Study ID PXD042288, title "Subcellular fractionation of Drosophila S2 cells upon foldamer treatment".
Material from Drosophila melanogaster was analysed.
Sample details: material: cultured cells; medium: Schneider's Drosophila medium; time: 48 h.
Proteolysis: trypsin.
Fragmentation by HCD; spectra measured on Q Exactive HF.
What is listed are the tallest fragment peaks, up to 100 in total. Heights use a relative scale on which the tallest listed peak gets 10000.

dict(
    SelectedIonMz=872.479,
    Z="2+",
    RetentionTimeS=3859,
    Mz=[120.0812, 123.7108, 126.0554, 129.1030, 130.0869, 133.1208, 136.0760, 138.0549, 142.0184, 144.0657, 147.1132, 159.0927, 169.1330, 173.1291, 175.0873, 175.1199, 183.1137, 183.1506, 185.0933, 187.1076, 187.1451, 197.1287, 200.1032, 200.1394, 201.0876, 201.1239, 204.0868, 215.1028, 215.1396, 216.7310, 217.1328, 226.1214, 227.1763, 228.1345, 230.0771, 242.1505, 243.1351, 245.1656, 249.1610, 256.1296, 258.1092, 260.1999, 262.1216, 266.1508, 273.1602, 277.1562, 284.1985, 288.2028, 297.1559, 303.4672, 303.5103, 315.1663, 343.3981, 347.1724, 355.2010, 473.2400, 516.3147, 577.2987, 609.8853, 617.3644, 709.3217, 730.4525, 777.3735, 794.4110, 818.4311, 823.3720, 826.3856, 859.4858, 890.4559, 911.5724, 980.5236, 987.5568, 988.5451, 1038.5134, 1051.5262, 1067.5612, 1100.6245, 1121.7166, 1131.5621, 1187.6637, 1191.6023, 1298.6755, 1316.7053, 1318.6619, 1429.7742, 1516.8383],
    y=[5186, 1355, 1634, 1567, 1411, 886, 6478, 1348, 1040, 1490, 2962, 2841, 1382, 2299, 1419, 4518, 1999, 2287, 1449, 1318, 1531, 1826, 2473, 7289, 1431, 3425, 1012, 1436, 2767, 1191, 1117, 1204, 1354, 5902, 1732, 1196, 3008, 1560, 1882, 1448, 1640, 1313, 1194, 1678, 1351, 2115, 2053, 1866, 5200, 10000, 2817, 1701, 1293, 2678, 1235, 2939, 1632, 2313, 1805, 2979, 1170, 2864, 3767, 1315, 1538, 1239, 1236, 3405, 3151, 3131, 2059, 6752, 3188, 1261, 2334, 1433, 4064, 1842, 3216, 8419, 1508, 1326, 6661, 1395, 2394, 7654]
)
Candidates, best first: {"NISLESIQEITEVLR": "99%"}
Modified residues: none | Formula: C75H130N20O27 | Theoretical neutral mass: 1742.9414 Da | Bond coverage: 12 of 14 | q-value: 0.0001 | Protein match: protein O-GlcNAcase (Oga, Q9VDC9) | Position in protein: 215-229 | Taxon: Drosophila melanogaster | Measured neutral mass: 1742.943 Da
Explained peaks:
y10 1187.6637
y13 1516.8383
a2 200.1394
y8 987.5568
y11 1316.7053
b2 228.1345
b3-H2O 297.1559
y1 175.1199
y9 1100.6245
y7 859.4858
y5 617.3644
y6 730.4525
y12 1429.7742
y2 288.2028
b3 315.1663
y4 516.3147
y11-H2O 1298.6755